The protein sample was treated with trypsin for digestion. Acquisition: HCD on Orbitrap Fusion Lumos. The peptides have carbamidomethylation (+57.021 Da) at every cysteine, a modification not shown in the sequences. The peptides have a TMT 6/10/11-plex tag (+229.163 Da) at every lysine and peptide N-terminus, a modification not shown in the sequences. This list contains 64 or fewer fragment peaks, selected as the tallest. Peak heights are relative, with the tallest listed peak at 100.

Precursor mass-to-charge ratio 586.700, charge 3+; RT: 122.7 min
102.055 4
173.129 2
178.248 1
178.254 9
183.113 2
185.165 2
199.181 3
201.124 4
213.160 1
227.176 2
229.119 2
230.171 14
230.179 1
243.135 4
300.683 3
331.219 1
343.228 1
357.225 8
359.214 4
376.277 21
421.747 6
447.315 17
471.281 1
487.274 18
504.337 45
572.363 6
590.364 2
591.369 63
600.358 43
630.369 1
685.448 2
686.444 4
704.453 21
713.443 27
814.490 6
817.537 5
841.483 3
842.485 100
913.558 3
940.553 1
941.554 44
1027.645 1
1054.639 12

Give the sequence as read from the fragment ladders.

Taking the precursor at m/z 586.700 with its charge of 3+, we get a neutral mass of 1757.078 Da.

y ladder from the C-terminus, baseline water + proton = 19.018:
y1 376.277: +357.259 = K(+229.16)
y2 447.315: +71.038 = A
y3 504.337: +57.022 = G
y4 591.369: +87.032 = S
y5 704.453: +113.084 = L/I
y6 817.537: +113.084 = L/I
Delta mass, final y ion to intact peptide (MH+): 940.55 = a stretch that the mass alone does not identify

b ladder (N-terminus first), start = proton (1.007):
b1 359.214: +358.207 = E with the terminal +229.16
b2 487.274: +128.060 = Q
b3 600.358: +113.084 = L/I
b4 713.443: +113.085 = L/I
b5 842.485: +129.042 = E
b6 941.554: +99.069 = V
b7 1054.639: +113.085 = L/I

The peptide comes out as EQLIEVLLSGAK, calculated mass 1757.070 Da. Caveat: nothing in these steps tells L from I.

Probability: 0.99
Annotated peaks:
mz,ion
376.277,y1
447.315,y2
504.337,y3
591.369,y4
704.453,y5
817.537,y6
359.214,b1
487.274,b2
600.358,b3
713.443,b4
842.485,b5
941.554,b6
1054.639,b7
686.444,y5-H2O
1027.645,y8-H2O
331.219,a1
572.363,a3
685.448,a4
814.490,a5
913.558,a6
173.129,internal LS-CO
183.113,internal LS-H2O
185.165,internal VL-CO
199.181,internal LI-CO
201.124,internal LS
213.160,internal VL
227.176,internal LI
229.119,internal EV
243.135,internal IE
102.055,imm E
230.171,intact tag